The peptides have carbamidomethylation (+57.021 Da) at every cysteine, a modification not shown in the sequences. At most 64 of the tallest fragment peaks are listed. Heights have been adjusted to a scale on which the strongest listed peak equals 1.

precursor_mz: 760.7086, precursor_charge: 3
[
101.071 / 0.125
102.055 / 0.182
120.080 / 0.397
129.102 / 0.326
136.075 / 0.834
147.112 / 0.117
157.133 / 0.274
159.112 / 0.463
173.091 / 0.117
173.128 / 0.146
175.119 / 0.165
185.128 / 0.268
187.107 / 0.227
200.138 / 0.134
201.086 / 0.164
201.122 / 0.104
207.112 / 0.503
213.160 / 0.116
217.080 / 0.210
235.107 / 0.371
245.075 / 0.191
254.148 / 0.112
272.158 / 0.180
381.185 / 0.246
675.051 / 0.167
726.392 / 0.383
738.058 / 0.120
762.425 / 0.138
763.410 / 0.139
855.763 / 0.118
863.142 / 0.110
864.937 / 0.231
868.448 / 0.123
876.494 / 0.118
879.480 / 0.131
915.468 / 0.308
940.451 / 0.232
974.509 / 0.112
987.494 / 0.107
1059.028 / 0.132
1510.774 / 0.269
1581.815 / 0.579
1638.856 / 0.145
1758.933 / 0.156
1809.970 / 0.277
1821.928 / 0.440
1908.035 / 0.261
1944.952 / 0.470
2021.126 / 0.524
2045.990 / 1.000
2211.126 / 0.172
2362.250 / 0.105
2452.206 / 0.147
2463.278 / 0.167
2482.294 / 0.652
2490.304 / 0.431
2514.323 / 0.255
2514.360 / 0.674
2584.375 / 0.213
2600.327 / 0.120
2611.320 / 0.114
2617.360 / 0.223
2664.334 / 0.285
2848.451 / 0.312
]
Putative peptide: YATDTFAGLCHQLTNALVER, probability 90%
Modifications: only the fixed ones
Chemical formula: C99H154N28O32S
Cleavages seen: 8 of 19
Order not shown by the fragments: G8-E19
Peak labels:
[
101.071 / 0.125 = immonium Q
102.055 / 0.182 = immonium E
120.080 / 0.397 = immonium F
129.102 / 0.326 = n/a
136.075 / 0.834 = immonium Y
147.112 / 0.117 = n/a
157.133 / 0.274 = n/a
159.112 / 0.463 = n/a
173.091 / 0.117 = n/a
173.128 / 0.146 = n/a
175.119 / 0.165 = y1
185.128 / 0.268 = n/a
187.107 / 0.227 = n/a
200.138 / 0.134 = n/a
201.086 / 0.164 = n/a
201.122 / 0.104 = n/a
207.112 / 0.503 = a2
213.160 / 0.116 = n/a
217.080 / 0.210 = n/a
235.107 / 0.371 = b2
245.075 / 0.191 = n/a
254.148 / 0.112 = n/a
272.158 / 0.180 = n/a
381.185 / 0.246 = n/a
675.051 / 0.167 = n/a
726.392 / 0.383 = n/a
738.058 / 0.120 = n/a
762.425 / 0.138 = n/a
763.410 / 0.139 = n/a
855.763 / 0.118 = n/a
863.142 / 0.110 = n/a
864.937 / 0.231 = y15(2+)
868.448 / 0.123 = n/a
876.494 / 0.118 = n/a
879.480 / 0.131 = n/a
915.468 / 0.308 = y16(2+)
940.451 / 0.232 = n/a
974.509 / 0.112 = n/a
987.494 / 0.107 = n/a
1059.028 / 0.132 = y19(2+)
1510.774 / 0.269 = y13
1581.815 / 0.579 = y14
1638.856 / 0.145 = n/a
1758.933 / 0.156 = n/a
1809.970 / 0.277 = n/a
1821.928 / 0.440 = n/a
1908.035 / 0.261 = n/a
1944.952 / 0.470 = y17
2021.126 / 0.524 = n/a
2045.990 / 1.000 = y18
2211.126 / 0.172 = n/a
2362.250 / 0.105 = n/a
2452.206 / 0.147 = n/a
2463.278 / 0.167 = n/a
2482.294 / 0.652 = n/a
2490.304 / 0.431 = n/a
2514.323 / 0.255 = n/a
2514.360 / 0.674 = n/a
2584.375 / 0.213 = n/a
2600.327 / 0.120 = n/a
2611.320 / 0.114 = n/a
2617.360 / 0.223 = n/a
2664.334 / 0.285 = n/a
2848.451 / 0.312 = n/a
]

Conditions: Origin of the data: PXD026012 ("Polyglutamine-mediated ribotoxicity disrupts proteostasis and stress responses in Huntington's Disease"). The study covers Homo sapiens and Mus musculus. Experimental condition: method: HCD, Orbitrap MS/MS peak list (MaxQuant). Peptides were generated by digestion with trypsin. Where isotope peaks gave a fragment's charge, it was converted to its singly charged m/z.